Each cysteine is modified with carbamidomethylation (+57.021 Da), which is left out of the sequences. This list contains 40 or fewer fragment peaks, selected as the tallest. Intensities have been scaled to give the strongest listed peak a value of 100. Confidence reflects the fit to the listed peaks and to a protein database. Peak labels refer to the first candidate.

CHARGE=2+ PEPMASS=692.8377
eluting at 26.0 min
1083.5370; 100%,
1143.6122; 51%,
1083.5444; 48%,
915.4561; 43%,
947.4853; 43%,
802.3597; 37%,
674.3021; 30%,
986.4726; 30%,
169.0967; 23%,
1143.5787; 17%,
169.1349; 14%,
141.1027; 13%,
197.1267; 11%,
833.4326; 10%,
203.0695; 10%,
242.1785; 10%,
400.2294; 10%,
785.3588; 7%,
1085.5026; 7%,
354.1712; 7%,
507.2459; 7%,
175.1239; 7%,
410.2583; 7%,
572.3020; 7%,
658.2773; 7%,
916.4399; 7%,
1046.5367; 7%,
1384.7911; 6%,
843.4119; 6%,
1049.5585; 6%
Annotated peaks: {"400.2294": "y3", "674.3021": "y5", "802.3597": "y6", "915.4561": "y7", "986.4726": "y8", "1083.5370": "y9", "203.0695": "b2", "141.1027": "int(PA-CO)", "169.0967": "int(PA)", "169.1349": "int(VP-CO)", "197.1267": "int(VP)"}
Best match: SDVPALQNCPQR (confidence 99%)
Mods: only the fixed ones | Formula: C56H93N19O20S | Error: +3.1 ppm | Intensity explained: 55% | Observed mass: 1383.661 Da

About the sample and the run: Digestion of the proteins employed trypsin. Instrument | Orbitrap Fusion.